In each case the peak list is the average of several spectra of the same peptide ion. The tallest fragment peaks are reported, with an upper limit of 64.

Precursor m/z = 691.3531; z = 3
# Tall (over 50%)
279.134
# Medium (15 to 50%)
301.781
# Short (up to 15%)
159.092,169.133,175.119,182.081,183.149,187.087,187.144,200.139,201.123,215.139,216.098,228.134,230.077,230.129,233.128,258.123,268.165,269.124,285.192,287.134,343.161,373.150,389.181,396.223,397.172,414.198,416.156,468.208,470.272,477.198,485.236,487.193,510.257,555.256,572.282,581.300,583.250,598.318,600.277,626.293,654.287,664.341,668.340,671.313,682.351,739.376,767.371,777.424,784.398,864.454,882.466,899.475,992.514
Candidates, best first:
  AWDNIALPIGQGQTISQPY 0.90
Molecular formula: C94H142N24O29; Calculated mass: 2071.0375 Da; Explained intensity: 71%; Bond coverage: 8 of 18; From protein: Protein-L-isoaspartate O-methyltransferase (pcm, P0A7A5); Residues whose order the peaks leave open: A1-W2, P8-Q17
Fragment matches:
* 279.134 = y2
* 258.123 = b2
* 600.277 = b5
* 581.300 = internal PIGQGQ
* 671.313 = b6
* 182.081 = y1
* 767.371 = b7-NH3
* 784.398 = b7
* 654.287 = b6-NH3
* 396.223 = internal PIGQ
* 159.092 = imm(W)
* 228.134 = internal NI
* 414.198 = internal DNIA
* 230.129 = a2
* 343.161 = internal DNI
* 187.144 = internal TI-CO
* 487.193 = b4
* 230.077 = internal DN
* 583.250 = b5-NH3
* 215.139 = internal TI
* 572.282 = a5
* 373.150 = b3
* 200.139 = internal NI-CO
* 389.181 = y3-H2O
* 216.098 = internal SQ
* 268.165 = internal PIG
* 416.156 = internal WDN
* 269.124 = internal GQT-H2O
* 287.134 = internal GQT
* 477.198 = y4-NH3
* 201.123 = internal IS

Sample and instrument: Sample organism: Escherichia coli. Peptide fragmentation: HCD.